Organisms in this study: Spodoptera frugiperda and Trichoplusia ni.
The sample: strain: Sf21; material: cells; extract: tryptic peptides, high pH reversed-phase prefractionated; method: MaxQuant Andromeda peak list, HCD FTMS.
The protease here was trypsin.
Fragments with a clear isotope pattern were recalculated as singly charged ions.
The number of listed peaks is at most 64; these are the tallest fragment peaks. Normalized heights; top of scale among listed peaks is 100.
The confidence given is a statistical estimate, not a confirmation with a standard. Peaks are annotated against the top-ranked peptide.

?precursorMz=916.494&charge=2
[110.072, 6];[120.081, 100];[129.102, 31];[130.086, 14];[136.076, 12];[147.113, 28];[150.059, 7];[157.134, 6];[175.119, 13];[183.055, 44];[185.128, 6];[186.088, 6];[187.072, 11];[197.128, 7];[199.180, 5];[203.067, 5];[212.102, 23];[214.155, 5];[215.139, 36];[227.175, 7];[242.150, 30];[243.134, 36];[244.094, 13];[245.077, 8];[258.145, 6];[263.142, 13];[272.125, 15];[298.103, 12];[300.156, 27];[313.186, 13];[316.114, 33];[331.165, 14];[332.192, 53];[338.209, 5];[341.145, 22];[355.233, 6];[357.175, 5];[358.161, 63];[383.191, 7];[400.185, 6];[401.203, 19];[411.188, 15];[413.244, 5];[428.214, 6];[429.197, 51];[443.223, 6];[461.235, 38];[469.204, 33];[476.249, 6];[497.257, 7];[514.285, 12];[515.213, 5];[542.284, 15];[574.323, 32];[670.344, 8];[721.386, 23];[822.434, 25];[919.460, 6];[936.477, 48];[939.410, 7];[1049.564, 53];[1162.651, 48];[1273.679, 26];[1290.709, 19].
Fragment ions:
m/z 147.113: y1 +K
m/z 332.192: y3 +GQ
m/z 461.235: y4 +E
m/z 574.323: y5 +L
m/z 721.386: y6 +F
m/z 822.434: y7 +T
m/z 936.477: y8 +N
m/z 1049.564: y9 +L
m/z 1162.651: y10 +L
m/z 1290.709: y11 +Q
m/z 243.134: b2 +IE
m/z 358.161: b3 +D
m/z 429.197: b4 +A
m/z 542.284: b5 +L
m/z 670.344: b6 +Q
m/z 129.102: y1-H2O
m/z 130.086: y1-NH3
m/z 258.145: y2-NH3
m/z 443.223: y4-H2O
m/z 919.460: y8-NH3
m/z 1273.679: y11-NH3
m/z 411.188: b4-H2O
m/z 215.139: a2
m/z 401.203: a4
m/z 514.285: a5
m/z 157.134: int AL-CO
m/z 185.128: int AL
m/z 186.088: int GQ
m/z 187.072: int DA
m/z 199.180: int LL-CO
m/z 214.155: int LQ-CO
m/z 227.175: int LL
m/z 242.150: int LQ
m/z 245.077: int ED
m/z 298.103: int EDA-H2O
m/z 300.156: int DAL
m/z 313.186: int ALQ
m/z 316.114: int EDA
m/z 355.233: int LQL
m/z 428.214: int DALQ
m/z 476.249: int LNTF
m/z 120.081: F immonium
Hits:
#1 IEDALQLLNTFLEGQK (99%)
Molecular formula: C82H134N20O27 | Calculated monoisotopic mass: 1830.9727 Da | Intensity explained: 78% | Bonds covered: 13 of 15 | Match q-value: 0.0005 | Organism: Spodoptera frugiperda | Precursor neutral mass: 1830.973 Da | Order not shown by the fragments: I1-E2, G14-Q15